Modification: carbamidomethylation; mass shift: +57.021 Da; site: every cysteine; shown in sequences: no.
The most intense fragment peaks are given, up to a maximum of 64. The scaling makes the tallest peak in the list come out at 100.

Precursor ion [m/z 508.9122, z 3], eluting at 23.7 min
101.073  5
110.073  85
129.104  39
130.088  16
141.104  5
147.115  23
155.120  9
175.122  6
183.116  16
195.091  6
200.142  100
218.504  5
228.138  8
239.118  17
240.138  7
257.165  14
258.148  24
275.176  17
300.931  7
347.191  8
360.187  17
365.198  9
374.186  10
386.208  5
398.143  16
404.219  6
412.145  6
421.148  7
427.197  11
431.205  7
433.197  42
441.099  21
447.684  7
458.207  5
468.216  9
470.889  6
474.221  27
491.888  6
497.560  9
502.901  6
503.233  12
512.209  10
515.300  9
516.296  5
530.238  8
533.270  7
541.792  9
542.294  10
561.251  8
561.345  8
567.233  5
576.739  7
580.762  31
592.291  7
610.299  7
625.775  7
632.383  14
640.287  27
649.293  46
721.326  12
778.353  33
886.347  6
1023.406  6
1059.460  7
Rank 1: NIHTSGHGGMEEQK, 90%
Mods: none; Chemical formula: C61H97N21O23S; Monoisotopic mass: 1523.6787 Da; Error: +23.6 ppm; Matched intensity: 70%; Backbone bonds with an ion: 12 of 13; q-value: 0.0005; From protein: Ribonuclease J (rnjA, A0A1D2KE14); Cleavage: one end was not made by the enzyme
Peak assignments:
101.073  5 "Imm-Q"
110.073  85 "Imm-H"
129.104  39 "y(1)-H2O"
130.088  16 "y(1)-NH3"
141.104  5 "unassigned"
147.115  23 "y(1)"
155.120  9 "unassigned"
175.122  6 "unassigned"
183.116  16 "unassigned"
195.091  6 "internal GH"
200.142  100 "a(2)"
218.504  5 "unassigned"
228.138  8 "b(2)"
239.118  17 "internal HT"
240.138  7 "unassigned"
257.165  14 "y(2)-H2O"
258.148  24 "y(2)-NH3"
275.176  17 "y(2)"
300.931  7 "unassigned"
347.191  8 "b(3)-H2O"
360.187  17 "unassigned"
365.198  9 "b(3)"
374.186  10 "b(7)++"
386.208  5 "y(3)-H2O"
398.143  16 "unassigned"
404.219  6 "y(3)"
412.145  6 "unassigned"
421.148  7 "unassigned"
427.197  11 "unassigned"
431.205  7 "b(9)++"
433.197  42 "y(12)+++"
441.099  21 "unassigned"
447.684  7 "unassigned"
458.207  5 "y(8)++"
468.216  9 "unassigned"
470.889  6 "y(13)+++"
474.221  27 "unassigned"
491.888  6 "unassigned"
497.560  9 "unassigned"
502.901  6 "parent-H2O+++"
503.233  12 "parent-NH3+++"
512.209  10 "unassigned"
515.300  9 "unassigned"
516.296  5 "unassigned"
530.238  8 "y(10)++"
533.270  7 "y(4)"
541.792  9 "unassigned"
542.294  10 "unassigned"
561.251  8 "b(11)++"
561.345  8 "unassigned"
567.233  5 "unassigned"
576.739  7 "unassigned"
580.762  31 "y(11)++"
592.291  7 "b(6)-H2O"
610.299  7 "b(6)"
625.775  7 "b(12)++"
632.383  14 "unassigned"
640.287  27 "y(12)-H2O++"
649.293  46 "y(12)++"
721.326  12 "y(6)"
778.353  33 "y(7)"
886.347  6 "unassigned"
1023.406  6 "unassigned"
1059.460  7 "y(10)"

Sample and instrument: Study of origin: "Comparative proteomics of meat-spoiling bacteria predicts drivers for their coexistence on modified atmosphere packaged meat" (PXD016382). Cleavage enzyme: trypsin. The peptide ions were fragmented by HCD; the mass spectrometer was Q Exactive HF-X.